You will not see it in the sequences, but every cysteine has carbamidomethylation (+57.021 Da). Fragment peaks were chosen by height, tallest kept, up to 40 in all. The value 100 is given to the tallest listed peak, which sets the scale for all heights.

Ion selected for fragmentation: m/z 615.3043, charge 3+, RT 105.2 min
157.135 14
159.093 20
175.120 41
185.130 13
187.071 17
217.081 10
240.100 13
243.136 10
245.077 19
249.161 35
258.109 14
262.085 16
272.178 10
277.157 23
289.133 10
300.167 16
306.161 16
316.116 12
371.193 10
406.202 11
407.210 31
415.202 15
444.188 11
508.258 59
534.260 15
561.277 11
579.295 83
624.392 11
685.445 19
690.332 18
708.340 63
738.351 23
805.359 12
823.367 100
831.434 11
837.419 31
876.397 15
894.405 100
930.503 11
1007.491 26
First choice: YLEQFGVIADEATTMR
Estimated probability: 99%
Molecular formula: C81H126N20O27S | Calculated monoisotopic mass: 1842.8822 Da | Precursor mass error: +4.8 ppm | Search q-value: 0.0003 | Order not fixed by the main ion series: Y1-L2, F5-G6
Explained peaks: 894.405: y8+; 823.367: y7+; 579.295: y5+; 708.340: y6+; 508.258: y4+; 175.120: y1+; 249.161: a2+; 837.419: b7+; 407.210: y3+; 1007.491: y9+; 277.157: b2+; 738.351: b6+; 245.077: DE internal; 690.332: y6-H2O+; 187.071: AD internal; 306.161: y2+; 534.260: b4+; 876.397: y8-H2O+; 258.109: EQ internal; 157.135: IA-CO internal; 240.100: EQ-H2O internal; 185.130: IA internal; 316.116: ADE internal; 805.359: y7-H2O+; 406.202: b3+; 243.136: LE internal; 217.081: DE-CO internal; 371.193: LEQ internal; 289.133: y2-NH3+

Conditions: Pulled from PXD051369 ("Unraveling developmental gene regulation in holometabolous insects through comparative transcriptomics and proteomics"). Organism: Bombyx mori. Sample conditions: material: whole animal; time: egg, freshly laid (white); stage: egg. The proteins were cleaved with trypsin. The instrument in this experiment was Orbitrap Exploris 480; ions were fragmented by HCD.